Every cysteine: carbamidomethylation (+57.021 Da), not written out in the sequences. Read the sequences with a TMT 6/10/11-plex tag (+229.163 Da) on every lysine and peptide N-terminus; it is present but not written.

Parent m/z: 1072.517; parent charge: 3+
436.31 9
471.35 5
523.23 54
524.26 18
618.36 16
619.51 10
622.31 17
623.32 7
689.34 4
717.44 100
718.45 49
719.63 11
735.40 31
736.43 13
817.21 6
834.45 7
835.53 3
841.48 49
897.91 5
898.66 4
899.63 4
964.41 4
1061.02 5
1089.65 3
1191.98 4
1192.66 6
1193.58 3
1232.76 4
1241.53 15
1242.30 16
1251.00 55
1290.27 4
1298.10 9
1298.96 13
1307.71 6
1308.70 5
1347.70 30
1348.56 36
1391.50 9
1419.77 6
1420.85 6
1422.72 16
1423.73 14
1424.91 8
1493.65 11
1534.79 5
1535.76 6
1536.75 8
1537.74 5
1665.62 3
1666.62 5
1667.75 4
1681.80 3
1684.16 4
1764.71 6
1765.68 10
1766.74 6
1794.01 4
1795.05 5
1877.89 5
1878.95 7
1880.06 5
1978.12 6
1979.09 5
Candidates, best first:
1. IGAFVPCDGCLNFIDDNDEVLVSGFGR 0.99
PTMs: only the fixed ones
Intensity explained: 52%
Backbone bonds with an ion: 14 of 26
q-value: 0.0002
From protein: 40S ribosomal protein S23 (PAPYR_5331, A0ABQ8UK59)
Protein positions: 594-620
Species: Paratrimastix pyriformis
Precursor neutral mass: 3214.529 Da
Order not fixed by the main ion series: I1-A3, P6-D8, G9-L11, N12-F13, N17-E19, G24-R27
Fragment ions: 717.44: b5; 523.23: y5; 718.45: b5+i; 735.40: y7; 524.26: y5+i; 622.31: y6; 618.36: b4; 1422.72: y13; 1423.73: y13+i; 736.43: y7+i; 1298.10: b21²⁺; 436.31: y4; 623.32: y6+i; 834.45: y8; 1307.71: y12; 1535.76: y14; 1419.77: b11; 1192.66: y11; 1420.85: b11+i; 471.35: b3; 1795.05: b14+i; 1308.70: y12+i; 1794.01: b14; 835.53: y8+i; 1089.65: b8; 1193.58: y11+i

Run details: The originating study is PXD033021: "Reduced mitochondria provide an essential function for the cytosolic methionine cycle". The analysed material came from Paratrimastix pyriformis. Sample conditions: material: cells; tmt channels: differential centrifugation subcellular fractions (LOPIT). Digestion of the proteins employed trypsin. Spectra from Orbitrap Fusion, fragmentation method CID. Low-resolution MS/MS; allow 0.5 m/z on fragment masses.